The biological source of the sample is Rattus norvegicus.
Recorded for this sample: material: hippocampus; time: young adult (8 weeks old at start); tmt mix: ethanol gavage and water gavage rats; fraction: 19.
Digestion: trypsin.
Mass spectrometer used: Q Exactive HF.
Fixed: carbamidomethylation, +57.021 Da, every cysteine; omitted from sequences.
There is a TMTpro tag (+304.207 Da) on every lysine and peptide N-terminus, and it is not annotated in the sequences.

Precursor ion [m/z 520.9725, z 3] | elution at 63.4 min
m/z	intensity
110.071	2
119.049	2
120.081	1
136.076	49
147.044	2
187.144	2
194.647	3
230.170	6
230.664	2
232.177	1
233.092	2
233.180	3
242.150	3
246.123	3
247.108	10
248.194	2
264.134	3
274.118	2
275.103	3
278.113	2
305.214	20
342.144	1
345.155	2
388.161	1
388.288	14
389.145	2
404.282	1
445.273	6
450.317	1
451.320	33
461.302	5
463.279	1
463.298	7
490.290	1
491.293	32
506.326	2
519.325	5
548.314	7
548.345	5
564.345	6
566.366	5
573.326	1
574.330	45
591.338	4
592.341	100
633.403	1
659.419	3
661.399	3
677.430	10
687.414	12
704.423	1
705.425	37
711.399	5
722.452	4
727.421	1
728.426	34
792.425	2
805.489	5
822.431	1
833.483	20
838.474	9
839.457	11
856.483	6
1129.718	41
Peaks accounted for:
mz,ion
451.32,y1 +K
728.43,y3 +YN
856.48,y4 +Q
491.29,b1 +W
592.34,b2 +T
705.43,b3 +I
833.48,b4 +Q
711.40,y3-NH3
838.47,y4-H2O
839.46,y4-NH3
574.33,b2-H2O
687.41,b3-H2O
463.30,a1
564.35,a2
677.43,a3
805.49,a4
242.15,internal IQ
278.11,internal YN
136.08,immonium Y
305.21,tag ion
Best candidate: WTIQYNK
Certainty: near certain
Modified residues: only the fixed ones; Formula: C61[13C]14H115N13[15N]4O18; Calculated mass: 1559.8957 Da; Precursor mass error: -0.0 ppm; Share of listed intensity explained: 72%; Bond coverage: 5 of 6; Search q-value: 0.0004; Source protein: C-1-tetrahydrofolate synthase, cytoplasmic (Mthfd1, P27653); Protein positions: 303-309; Species: Rattus norvegicus; Observed mass: 1559.896 Da; Order not fixed by the main ion series: Y5-N6